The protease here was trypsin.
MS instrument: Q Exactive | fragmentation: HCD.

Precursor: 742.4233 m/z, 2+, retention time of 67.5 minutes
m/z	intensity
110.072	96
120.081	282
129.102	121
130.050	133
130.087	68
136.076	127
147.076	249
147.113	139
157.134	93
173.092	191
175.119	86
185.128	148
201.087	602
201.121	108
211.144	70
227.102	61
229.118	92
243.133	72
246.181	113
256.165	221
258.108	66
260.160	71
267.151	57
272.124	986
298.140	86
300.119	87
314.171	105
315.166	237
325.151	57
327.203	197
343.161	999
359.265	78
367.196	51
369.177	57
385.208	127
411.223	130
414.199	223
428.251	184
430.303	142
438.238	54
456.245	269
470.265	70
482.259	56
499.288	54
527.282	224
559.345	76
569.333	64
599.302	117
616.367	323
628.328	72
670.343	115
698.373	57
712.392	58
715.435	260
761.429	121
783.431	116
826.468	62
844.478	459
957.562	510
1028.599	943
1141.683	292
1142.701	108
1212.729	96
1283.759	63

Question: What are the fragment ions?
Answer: 129.10 (y1-H2O), 130.09 (y1-NH3), 147.11 (y1), 157.13 (internal-AI-CO), 173.09 (a2), 185.13 (internal-AI), 201.09 (b2), 229.12 (internal-EV), 243.13 (internal-IE), 246.18 (y2), 256.17 (internal-AAI), 258.11 (internal-GEA), 272.12 (b3), 314.17 (internal-AIE), 315.17 (a4), 325.15 (b4-H2O), 327.20 (internal-AAIA), 343.16 (b4), 359.27 (y3), 385.21 (internal-EAAI), 428.25 (a5), 430.30 (y4), 438.24 (b5-H2O), 456.25 (b5), 499.29 (a6), 527.28 (b6), 559.35 (y5), 616.37 (y6), 715.44 (y7), 826.47 (y8-H2O), 844.48 (y8), 957.56 (y9), 1028.60 (y10), 1141.68 (y11), 1212.73 (y12), 1283.76 (y13)

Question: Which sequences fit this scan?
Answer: AEAAIAIEVGEALVK
Reliability: 99%